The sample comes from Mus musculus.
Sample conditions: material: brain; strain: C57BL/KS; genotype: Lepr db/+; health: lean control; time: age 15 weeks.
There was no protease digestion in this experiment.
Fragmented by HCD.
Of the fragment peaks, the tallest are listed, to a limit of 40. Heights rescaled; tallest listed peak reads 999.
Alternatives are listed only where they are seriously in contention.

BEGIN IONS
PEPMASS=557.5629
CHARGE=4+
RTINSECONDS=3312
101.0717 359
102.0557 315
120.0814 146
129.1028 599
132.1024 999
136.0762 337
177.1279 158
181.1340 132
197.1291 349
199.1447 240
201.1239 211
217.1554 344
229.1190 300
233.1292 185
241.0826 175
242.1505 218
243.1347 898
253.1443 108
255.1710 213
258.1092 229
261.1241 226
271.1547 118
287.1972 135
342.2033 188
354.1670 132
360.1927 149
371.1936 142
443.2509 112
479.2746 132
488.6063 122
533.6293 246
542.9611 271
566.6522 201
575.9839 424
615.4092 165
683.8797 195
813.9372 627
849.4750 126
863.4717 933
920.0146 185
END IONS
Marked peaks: 132.10 -> y1 +L; 683.88 -> b12++; 488.61 -> b13+++ +P; 813.94 -> b14++ +Y; 542.96 -> b14+++; 863.47 -> b15++ +V; 575.98 -> b15+++; 920.01 -> b16++ +I; 243.13 -> y2-H2O; 371.19 -> y3-H2O; 233.13 -> int YP-CO; 242.15 -> int IQ; 258.11 -> int QE; 261.12 -> int YP; 360.19 -> int PYV; 101.07 -> imm(Q); 102.06 -> imm(E); 136.08 -> imm(Y)
Matches:
- VKDKAGPHKEIYPYVIQEL: 90%
Modifications: none | Matched intensity: 60% | Cleavages seen: 6 of 18 | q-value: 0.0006 | Species: Mus musculus | Measured neutral mass: 2226.222 Da | Order not fixed by the main ion series: V1-Y12, Q17-E18